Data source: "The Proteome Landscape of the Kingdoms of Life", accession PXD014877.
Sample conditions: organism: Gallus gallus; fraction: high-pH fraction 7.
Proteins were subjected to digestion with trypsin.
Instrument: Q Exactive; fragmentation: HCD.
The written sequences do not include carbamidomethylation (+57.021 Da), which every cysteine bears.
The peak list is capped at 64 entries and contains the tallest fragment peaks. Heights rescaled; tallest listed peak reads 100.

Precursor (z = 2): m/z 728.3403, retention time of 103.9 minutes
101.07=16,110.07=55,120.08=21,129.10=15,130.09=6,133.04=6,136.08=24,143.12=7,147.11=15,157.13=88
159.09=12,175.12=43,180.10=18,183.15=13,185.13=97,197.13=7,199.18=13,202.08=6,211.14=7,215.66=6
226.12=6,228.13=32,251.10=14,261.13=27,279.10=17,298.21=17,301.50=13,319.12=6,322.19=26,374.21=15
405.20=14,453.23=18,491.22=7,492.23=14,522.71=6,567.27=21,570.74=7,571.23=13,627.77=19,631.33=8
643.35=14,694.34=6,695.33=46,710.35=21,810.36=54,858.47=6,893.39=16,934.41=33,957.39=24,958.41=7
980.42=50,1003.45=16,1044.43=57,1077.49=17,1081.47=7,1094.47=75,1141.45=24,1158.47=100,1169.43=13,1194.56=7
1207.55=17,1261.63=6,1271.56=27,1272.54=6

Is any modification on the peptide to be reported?
Yes, report oxidation on M6.

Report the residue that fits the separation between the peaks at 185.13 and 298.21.
The gap amounts to 113.08; the matching residue is leucine or isoleucine (L/I) at residue mass 113.08.

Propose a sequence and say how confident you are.
ALINSM(ox)DQNMFR, secure, 99%

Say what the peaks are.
{"imm(Q)": 101.07, "imm(F)": 120.08, "a2": 157.13, "y1": 175.12, "b2": 185.13, "internal NS": 202.08, "internal IN": 228.13, "b3": 298.21, "y2": 322.19, "y3": 453.23, "y8^2": 522.71, "y4": 567.27, "y9-18^2": 570.74, "y9-17^2": 571.23, "y10-17^2": 627.77, "y5": 695.33, "y6": 810.36, "y7": 957.39, "y8-64": 980.42, "b9": 1003.45, "y8": 1044.43, "y9-64": 1094.47, "y9-17": 1141.45, "y9": 1158.47, "y10-64": 1207.55, "y10": 1271.56}

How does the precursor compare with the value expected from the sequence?
Since the calculated m/z is 728.3396, the error works out to +1.0 ppm.